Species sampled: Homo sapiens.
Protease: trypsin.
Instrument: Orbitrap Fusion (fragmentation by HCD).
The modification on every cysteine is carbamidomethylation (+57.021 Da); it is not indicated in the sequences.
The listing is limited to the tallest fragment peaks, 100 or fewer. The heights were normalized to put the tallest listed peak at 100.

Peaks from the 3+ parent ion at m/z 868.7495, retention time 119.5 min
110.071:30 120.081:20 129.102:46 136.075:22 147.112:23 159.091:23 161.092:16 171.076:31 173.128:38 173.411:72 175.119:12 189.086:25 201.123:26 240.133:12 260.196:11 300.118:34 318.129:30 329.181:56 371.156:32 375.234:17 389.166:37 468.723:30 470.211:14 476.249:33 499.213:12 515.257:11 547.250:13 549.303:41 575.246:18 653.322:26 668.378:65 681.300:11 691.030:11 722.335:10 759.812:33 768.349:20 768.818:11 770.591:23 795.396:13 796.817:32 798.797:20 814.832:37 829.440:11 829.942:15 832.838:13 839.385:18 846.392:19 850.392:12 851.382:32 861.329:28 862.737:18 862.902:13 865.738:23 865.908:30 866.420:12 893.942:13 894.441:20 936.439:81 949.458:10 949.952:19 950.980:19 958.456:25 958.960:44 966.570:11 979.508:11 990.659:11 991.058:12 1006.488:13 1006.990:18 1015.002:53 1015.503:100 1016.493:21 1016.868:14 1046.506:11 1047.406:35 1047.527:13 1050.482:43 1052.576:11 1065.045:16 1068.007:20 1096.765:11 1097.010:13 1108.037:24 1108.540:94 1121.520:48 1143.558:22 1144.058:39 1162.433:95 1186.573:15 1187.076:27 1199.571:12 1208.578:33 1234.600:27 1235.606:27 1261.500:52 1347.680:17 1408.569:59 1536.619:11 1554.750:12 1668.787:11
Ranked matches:
1) STEAWIEN[Deamidated]TSHLLANPADYDSLR (prob. 75%)
2) STEAWIENTSHLLANPADYDSLR with an M+1 precursor (prob. 5%)
3) other (prob. 20%)
Either deamidation, or the instrument picked a heavier isotope.
Measured neutral mass: 2603.227 Da
Assignments (top candidate): imm(H) 110.071 | imm(Y) 136.075 | imm(W) 159.091 | a2 161.092 | b2-H2O 171.076 | internal SL-CO 173.128 | y1 175.119 | b2 189.086 | internal SL 201.123 | b3-H2O 300.118 | b3 318.129 | b4-H2O 371.156 | y3 375.234 | b4 389.166 | y8²⁺ 468.723 | a5 547.250 | b5 575.246 | y5 653.322 | y6 768.349 | y7 839.385 | prec-H2O³⁺ 862.737 | y16²⁺ 894.441 | y8 936.439 | y17-H2O²⁺ 949.952 | y17²⁺ 958.960 | y18-H2O²⁺ 1006.488 | y18-NH3²⁺ 1006.990 | y18²⁺ 1015.503 | y9 1050.482 | y19²⁺ 1108.540 | y10 1121.520 | y20²⁺ 1144.058 | y21-H2O²⁺ 1199.571 | y21²⁺ 1208.578 | y11 1234.600 | y11 isotope 1235.606 | y12 1347.680 | b14 1554.750 | b15 1668.787